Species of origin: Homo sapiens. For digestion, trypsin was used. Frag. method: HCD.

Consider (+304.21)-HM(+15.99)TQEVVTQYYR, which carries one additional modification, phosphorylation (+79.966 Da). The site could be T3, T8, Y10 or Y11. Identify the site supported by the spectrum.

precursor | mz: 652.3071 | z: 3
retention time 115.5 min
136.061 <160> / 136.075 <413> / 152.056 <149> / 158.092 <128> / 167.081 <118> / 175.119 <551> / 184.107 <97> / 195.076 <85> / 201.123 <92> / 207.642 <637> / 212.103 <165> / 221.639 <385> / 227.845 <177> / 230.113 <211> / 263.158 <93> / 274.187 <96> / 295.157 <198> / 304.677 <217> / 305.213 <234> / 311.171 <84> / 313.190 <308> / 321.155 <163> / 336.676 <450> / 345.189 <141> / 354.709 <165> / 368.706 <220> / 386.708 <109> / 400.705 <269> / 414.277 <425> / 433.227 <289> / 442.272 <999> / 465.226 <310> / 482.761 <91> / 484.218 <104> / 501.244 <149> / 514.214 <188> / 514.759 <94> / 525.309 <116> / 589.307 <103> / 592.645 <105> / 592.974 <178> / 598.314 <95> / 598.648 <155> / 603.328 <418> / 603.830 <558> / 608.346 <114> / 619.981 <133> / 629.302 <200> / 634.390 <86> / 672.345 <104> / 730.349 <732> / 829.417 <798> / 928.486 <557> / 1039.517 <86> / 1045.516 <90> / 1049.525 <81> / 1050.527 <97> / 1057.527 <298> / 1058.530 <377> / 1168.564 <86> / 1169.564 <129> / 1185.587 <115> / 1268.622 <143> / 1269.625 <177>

Modification site T3, peptide (+304.21)-HM(+15.99)T(+79.97)QEVVTQYYR. A modification at T3 accounts for y5 at 730.349, y6 at 829.417 and y7 at 928.486, whereas one at T8 does not. Placement on T3 fits y5 at 730.349, y6 at 829.417 and y7 at 928.486; placement on Y10 does not. Evidence: y5 at 730.349, y6 at 829.417 and y7 at 928.486. Fits T3. Does not fit Y11.

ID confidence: 99%
Marked peaks: imm(Y) at 136.075, y1-17 at 158.092, y1 at 175.119, internal VT at 201.123, internal TQ-18 at 212.103, b1^2 at 221.639, internal TQ at 230.113, b2^2 at 295.157, cleaved tag at 305.213, y2-17 at 321.155, b3-98^2 at 336.676, b4-98^2 at 400.705, a1 at 414.277, b1 at 442.272, b5-98^2 at 465.226, y3-17 at 484.218, y3 at 501.244, b5^2 at 514.214, b6-98^2 at 514.759, b2-64 at 525.309, b2 at 589.307, y4 at 629.302, b3-98 at 672.345, y5 at 730.349, y6 at 829.417, y7 at 928.486, y8-18 at 1039.517, y8 at 1057.527, y8 isotope at 1058.530, y9-17 at 1168.564, y9 at 1185.587, y10-98 at 1268.622, y10-98 isotope at 1269.625